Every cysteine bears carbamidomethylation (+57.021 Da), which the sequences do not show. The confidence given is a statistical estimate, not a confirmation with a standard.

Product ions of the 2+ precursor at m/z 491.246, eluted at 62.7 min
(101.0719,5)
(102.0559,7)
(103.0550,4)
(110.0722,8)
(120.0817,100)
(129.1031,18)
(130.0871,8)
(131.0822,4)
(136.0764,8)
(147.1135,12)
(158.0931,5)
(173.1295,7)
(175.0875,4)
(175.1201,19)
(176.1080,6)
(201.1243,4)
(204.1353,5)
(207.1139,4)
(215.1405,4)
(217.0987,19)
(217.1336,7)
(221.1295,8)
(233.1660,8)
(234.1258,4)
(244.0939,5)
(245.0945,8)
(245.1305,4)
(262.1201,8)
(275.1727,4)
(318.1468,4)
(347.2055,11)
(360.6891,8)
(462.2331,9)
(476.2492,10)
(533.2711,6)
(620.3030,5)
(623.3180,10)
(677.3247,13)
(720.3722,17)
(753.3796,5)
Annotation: 147.1135 [y1] | 204.1353 [y2] | 275.1727 [y3] | 476.2492 [y5] | 623.3180 [y6] | 720.3722 [y7] | 360.6891 [y7²⁺] | 262.1201 [b2] | 129.1031 [y1-H2O] | 130.0871 [y1-NH3] | 245.0945 [b2-NH3] | 234.1258 [a2] | 217.1336 [int PF-CO] | 245.1305 [int PF] | 120.0817 [imm(F)]
Possible identities:
* FNPFSNAGK [99%]
Mods: none; Calculated mass: 980.4716 Da; Matched intensity: 55%; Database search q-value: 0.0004; Protein match: Large ribosomal subunit protein mL53 (CAALFM_CR05150WA, A0A1D8PSW9); Protein positions: 13-21; Taxon: Candida albicans; Precursor neutral mass: 980.477 Da; Residues whose order the peaks leave open: F1-N2, S5-N6
Further peaks fit a co-eluting peptide: FSTVGGELGSADTAR [z=3] - 175.1201 [y1] | 347.2055 [y3] | 462.2331 [y4] | 533.2711 [y5] | 620.3030 [y6] | 677.3247 [y7]

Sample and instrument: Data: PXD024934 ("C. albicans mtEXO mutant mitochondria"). The sample comes from Candida albicans. Experimental condition: material: isolated mitochondria; extract: FASP trypsin digest. Enzymatic digestion was performed using trypsin. Run on LTQ Orbitrap Elite, fragmented with HCD.